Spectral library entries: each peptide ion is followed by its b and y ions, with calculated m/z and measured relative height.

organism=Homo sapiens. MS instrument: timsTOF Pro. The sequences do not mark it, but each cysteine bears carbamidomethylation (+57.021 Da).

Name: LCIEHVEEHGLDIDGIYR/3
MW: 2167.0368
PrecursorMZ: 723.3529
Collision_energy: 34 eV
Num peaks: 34
274.122 446 b2
338.182 338 y2
387.206 231 b3
451.266 285 y3
508.288 457 y4
516.249 328 b4
574.264 462 b9 2+
579.799 236 y10 2+
602.774 999 b10 2+
623.315 344 y5
644.320 360 y11 2+
653.308 75 b5
659.316 263 b11 2+
708.841 204 y12 2+
716.830 660 b12 2+
736.399 317 y6
752.376 451 b6
758.376 220 y13 2+
773.372 446 b13 2+
826.905 457 y14 2+
830.885 381 b14 2+
851.426 295 y7
881.419 236 b7
891.426 403 y15 2+
947.968 698 y16 2+
964.510 306 y8
997.470 763 b17 2+
1010.461 220 b8
1021.531 451 y9
1027.984 349 y17 2+
1147.520 258 b9
1158.590 301 y10
1287.633 70 y11
1317.626 54 b11

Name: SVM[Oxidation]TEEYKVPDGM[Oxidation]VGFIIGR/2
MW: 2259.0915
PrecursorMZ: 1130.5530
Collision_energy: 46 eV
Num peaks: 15
334.143 275 b3
345.224 232 y3
435.191 285 b4
458.309 236 y4
564.233 212 b5
605.377 261 y5
662.398 150 y6
693.276 333 b6
856.339 425 b7
965.524 217 y9
984.434 294 b8
1083.503 999 b9
1177.603 323 y11
1276.672 140 y12
1295.582 198 b11

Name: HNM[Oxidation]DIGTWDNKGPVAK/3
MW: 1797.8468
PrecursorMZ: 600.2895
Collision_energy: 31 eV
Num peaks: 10
414.271 486 y4
471.293 560 y5
514.171 541 b4
586.807 439 y11 2+
627.255 93 b5
684.277 205 b6
693.299 999 b12 2+
785.325 401 b7
828.457 495 y8
1086.431 887 b9

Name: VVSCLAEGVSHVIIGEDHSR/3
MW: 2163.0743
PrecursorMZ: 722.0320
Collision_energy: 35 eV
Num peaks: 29
199.144 476 b2
350.654 290 y6 2+
399.210 271 y3
446.207 228 b4
513.272 50 y9 2+
514.237 403 y4
559.291 267 b5
570.279 453 b11 2+
581.802 170 y10 2+
625.318 143 y11 2+
630.328 290 b6
643.279 194 y5
700.301 380 y6
703.363 201 y13 2+
759.371 108 b7
767.884 263 y14 2+
803.403 542 y15 2+
813.385 476 y7
859.945 275 y16 2+
915.460 139 b9
926.469 97 y8
939.960 252 y17 2+
983.476 999 y18 2+
1025.537 186 y9
1033.010 248 y19 2+
1162.596 147 y10
1249.628 81 y11
1405.718 89 y13
1605.798 201 y15

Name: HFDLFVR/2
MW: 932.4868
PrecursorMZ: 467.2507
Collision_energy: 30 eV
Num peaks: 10
274.187 67 y2
285.135 325 b2
400.162 239 b3
421.256 300 y3
513.246 300 b4
534.340 999 y4
649.367 509 y5
660.314 165 b5
759.382 392 b6
796.435 938 y6

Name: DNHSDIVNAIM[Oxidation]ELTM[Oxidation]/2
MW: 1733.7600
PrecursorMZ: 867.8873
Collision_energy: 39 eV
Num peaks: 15
267.101 460 y2
380.185 681 y3
509.228 300 y4
569.195 592 b5
656.263 999 y5
682.279 336 b6
781.348 248 b7
840.384 88 y7
895.390 557 b8
954.427 610 y8
966.428 186 b9
1079.512 416 b10
1226.547 88 b11
1355.590 398 b12
1468.674 265 b13

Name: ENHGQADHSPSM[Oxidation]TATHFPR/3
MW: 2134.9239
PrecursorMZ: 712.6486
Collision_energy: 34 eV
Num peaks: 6
381.152 138 b3
488.697 999 b9 2+
657.347 413 y5
878.397 562 y16 2+
889.355 804 b8
976.387 827 b9

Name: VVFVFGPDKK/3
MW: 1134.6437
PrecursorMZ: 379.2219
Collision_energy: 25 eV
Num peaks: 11
244.147 373 y4 2+
275.208 232 y2
346.213 268 b3
390.235 171 y3
395.727 253 y7 2+
487.287 463 y4
518.795 165 y9 2+
544.309 554 y5
691.377 999 y6
790.446 280 y7
937.514 111 y8

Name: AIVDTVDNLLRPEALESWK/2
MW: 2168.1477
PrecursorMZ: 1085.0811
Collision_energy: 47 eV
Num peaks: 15
333.192 792 y2
399.224 999 b4
420.224 534 y3
549.267 810 y4
599.340 964 b6
662.351 620 y5
714.367 172 b7
733.388 172 y6
862.430 362 y7
941.494 947 b9
959.483 637 y8
1115.584 930 y9
1210.679 810 b11
1228.668 861 y10
1455.795 413 y12

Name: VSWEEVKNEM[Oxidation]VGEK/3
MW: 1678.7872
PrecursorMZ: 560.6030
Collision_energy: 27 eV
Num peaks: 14
333.177 440 y3
432.245 379 y4
475.734 329 y8 2+
525.268 161 y9 2+
589.790 534 y10 2+
631.272 248 b5
654.311 999 y11 2+
708.323 279 y6
747.351 447 y12 2+
767.348 447 b13 2+
790.867 987 y13 2+
822.366 304 y7
950.461 292 y8
1307.615 273 y11

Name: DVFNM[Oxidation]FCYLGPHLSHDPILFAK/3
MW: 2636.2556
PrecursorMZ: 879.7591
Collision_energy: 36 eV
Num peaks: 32
215.103 494 b2
296.197 276 y5 2+
362.171 241 b3
365.218 161 y3
470.766 545 y8 2+
476.214 574 b4
478.302 419 y4
514.282 144 y9 2+
570.824 465 y10 2+
623.249 448 b5
639.354 333 y11 2+
687.880 293 y12 2+
688.439 477 y6
716.391 769 y13 2+
749.318 500 b12 2+
770.318 264 b6
772.933 344 y14 2+
803.466 149 y7
854.464 999 y15 2+
930.348 172 b7
934.480 425 y16 2+
940.525 230 y8
975.419 241 b16 2+
1008.014 253 y17 2+
1027.557 224 y9
1080.488 287 b18 2+
1081.532 695 y18 2+
1093.412 281 b8
1138.553 482 y19 2+
1140.641 57 y10
1206.496 144 b9
1212.087 924 y20 2+

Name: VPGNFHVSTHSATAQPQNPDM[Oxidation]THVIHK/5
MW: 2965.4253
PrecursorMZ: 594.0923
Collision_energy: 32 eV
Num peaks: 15
284.172 999 y2
397.256 624 y3
547.277 795 y9 2+
582.283 534 b11 2+
617.802 522 b12 2+
633.383 114 y5
652.320 818 b6
668.326 715 b13 2+
668.327 568 y11 2+
716.854 125 y12 2+
734.431 136 y6
767.873 931 b15 2+
881.466 125 y7
996.493 114 y8
1093.546 250 y9